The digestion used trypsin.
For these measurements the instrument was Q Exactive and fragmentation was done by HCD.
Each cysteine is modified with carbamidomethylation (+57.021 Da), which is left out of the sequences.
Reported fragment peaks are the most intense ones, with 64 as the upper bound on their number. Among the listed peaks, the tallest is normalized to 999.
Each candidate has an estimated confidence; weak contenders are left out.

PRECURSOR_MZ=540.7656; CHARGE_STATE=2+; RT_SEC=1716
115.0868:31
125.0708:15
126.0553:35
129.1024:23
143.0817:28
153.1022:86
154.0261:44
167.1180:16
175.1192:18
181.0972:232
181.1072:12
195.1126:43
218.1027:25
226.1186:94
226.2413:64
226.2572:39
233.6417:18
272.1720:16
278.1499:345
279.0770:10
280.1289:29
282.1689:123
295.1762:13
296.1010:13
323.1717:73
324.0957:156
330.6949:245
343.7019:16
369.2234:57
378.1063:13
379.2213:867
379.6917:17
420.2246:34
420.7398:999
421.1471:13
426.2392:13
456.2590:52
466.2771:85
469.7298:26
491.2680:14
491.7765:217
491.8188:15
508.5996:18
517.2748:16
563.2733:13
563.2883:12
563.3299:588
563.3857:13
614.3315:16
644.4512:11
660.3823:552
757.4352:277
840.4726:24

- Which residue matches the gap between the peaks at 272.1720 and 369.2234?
  It works out to 97.0514, which fits proline (P) (residue mass 97.0528).

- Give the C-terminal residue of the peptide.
  Arginine, R.

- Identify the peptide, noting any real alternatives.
  AAT[Phospho]PPPPPPR
Estimated confidence: confident

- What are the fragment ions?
  420.7398 y8-H3PO4++
379.2213 y7++
563.3299 y5
660.3823 y6
757.4352 y7
330.6949 y6++
491.7765 p-H3PO4++
324.0957 b3
282.1689 y5++
226.1186 b3-H3PO4
466.2771 y4
323.1717 b4-H3PO4
369.2234 y3
456.2590 y9-H3PO4++
195.1126 internal PP
420.2246 b5-H3PO4
115.0868 a2
143.0817 b2
469.7298 y8++
840.4726 y8-H3PO4
175.1192 y1
272.1720 y2
614.3315 b7-H3PO4
517.2748 b6-H3PO4
167.1180 internal PP-CO
125.0708 b2-H2O
296.1010 a3
421.1471 b4